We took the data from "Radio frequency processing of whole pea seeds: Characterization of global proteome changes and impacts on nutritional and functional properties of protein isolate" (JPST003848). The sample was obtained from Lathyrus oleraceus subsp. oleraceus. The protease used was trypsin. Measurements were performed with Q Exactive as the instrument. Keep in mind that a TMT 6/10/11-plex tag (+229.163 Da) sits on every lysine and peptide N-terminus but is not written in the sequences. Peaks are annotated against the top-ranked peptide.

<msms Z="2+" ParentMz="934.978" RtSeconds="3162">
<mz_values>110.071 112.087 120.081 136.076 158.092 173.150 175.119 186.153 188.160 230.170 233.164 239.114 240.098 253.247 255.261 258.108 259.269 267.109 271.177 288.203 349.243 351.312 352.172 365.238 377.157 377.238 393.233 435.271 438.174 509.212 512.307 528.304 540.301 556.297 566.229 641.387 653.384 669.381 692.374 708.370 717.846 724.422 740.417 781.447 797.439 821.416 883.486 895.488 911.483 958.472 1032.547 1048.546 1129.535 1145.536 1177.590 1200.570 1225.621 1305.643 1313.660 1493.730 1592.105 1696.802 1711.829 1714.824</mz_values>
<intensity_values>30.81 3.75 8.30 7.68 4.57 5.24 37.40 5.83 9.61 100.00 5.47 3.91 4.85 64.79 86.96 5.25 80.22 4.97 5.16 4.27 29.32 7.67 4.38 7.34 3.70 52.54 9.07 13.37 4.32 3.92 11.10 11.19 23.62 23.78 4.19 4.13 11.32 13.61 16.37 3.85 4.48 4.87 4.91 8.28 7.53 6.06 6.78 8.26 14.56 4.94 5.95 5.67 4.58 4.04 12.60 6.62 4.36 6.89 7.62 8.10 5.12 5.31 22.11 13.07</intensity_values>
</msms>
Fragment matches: none
Peptide candidates: no reliable match